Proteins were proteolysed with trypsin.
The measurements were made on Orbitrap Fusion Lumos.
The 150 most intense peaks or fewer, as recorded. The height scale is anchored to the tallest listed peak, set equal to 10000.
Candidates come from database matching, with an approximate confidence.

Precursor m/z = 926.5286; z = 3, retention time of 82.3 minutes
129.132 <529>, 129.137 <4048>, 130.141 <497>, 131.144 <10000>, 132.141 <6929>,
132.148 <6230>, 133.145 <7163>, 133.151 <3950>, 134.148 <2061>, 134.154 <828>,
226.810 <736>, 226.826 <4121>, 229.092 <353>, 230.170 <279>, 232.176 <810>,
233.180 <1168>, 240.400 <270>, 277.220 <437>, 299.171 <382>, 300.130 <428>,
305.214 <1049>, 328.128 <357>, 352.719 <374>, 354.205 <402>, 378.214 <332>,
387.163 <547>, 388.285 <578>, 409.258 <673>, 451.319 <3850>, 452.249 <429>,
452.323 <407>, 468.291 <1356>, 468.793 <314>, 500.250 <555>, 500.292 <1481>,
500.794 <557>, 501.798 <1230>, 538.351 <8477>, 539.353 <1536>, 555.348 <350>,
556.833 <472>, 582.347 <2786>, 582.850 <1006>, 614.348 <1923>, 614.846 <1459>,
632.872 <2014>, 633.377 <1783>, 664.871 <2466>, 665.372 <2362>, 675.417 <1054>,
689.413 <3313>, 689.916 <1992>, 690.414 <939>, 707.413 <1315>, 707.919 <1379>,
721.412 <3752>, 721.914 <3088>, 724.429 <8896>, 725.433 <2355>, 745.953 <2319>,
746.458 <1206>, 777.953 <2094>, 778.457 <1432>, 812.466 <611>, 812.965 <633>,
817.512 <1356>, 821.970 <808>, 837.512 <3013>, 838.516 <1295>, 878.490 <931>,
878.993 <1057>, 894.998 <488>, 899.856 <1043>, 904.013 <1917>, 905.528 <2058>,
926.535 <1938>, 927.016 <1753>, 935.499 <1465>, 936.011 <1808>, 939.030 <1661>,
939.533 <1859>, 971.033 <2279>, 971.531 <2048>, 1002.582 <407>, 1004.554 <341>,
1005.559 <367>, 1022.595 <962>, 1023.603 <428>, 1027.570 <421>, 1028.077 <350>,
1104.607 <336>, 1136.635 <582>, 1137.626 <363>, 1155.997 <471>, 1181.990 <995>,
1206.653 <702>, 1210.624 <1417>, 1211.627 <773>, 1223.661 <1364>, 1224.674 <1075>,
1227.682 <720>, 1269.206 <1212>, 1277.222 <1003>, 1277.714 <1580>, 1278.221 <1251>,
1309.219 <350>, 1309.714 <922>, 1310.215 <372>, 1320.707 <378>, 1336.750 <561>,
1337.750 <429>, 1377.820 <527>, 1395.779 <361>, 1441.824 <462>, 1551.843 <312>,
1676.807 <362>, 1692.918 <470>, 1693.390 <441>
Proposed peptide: (+304.21)-M(+15.99)K(+304.21)DIDTLISNNALWSK(+304.21)
P(correct): 0.99
Mods: a TMTpro tag on the N-terminus, oxidation on M1, a TMTpro tag on K2 and a TMTpro tag on K16; Molecular formula: C105[13C]21H208N24[15N]6O36S; Calculated monoisotopic mass: 2776.5615 Da; Error: +0.9 ppm; Bond coverage: 13 of 15; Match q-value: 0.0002; Neutral mass: 2776.564 Da; Residues whose order the peaks leave open: K2-D3, N11-A12
Assigned peaks: 129.132 (reporter), 129.137 (reporter), 130.141 (reporter), 131.144 (reporter), 132.141 (reporter), 132.148 (reporter), 133.145 (reporter), 133.151 (reporter), 134.148 (reporter), 134.154 (reporter), 229.092 (int(NN)), 299.171 (int(NAL)), 300.130 (int(NNA)), 305.214 (intact tag), 354.205 (y3-NH3++), 387.163 (int(SNNA)), 451.319 (y1), 452.249 (b1), 452.323 (y1 iso1), 500.292 (b3++), 500.794 (b3++ iso1), 538.351 (y2), 539.353 (y2 iso1), 556.833 (b4++), 614.348 (b5++), 614.846 (b5++ iso1), 664.871 (b6++), 665.372 (b6++ iso1), 721.412 (b7++), 721.914 (b7++ iso1), 724.429 (y3), 725.433 (y3 iso1), 777.953 (b8++), 778.457 (b8++ iso1), 812.466 (b9-H2O++), 812.965 (b9-H2O++ iso1), 837.512 (y4), 838.516 (y4 iso1), 878.490 (b10++), 878.993 (b10++ iso1), 971.033 (b12++), 971.531 (b12++ iso1), 1005.559 (y6-NH3), 1022.595 (y6), 1023.603 (y6 iso1), 1027.570 (b13++), 1028.077 (b13++ iso1), 1136.635 (y7), 1223.661 (y8), 1224.674 (y8 iso1), 1227.682 (b5), 1336.750 (y9), 1337.750 (y9 iso1), 1377.820 (b7-CH4SO), 1441.824 (b7)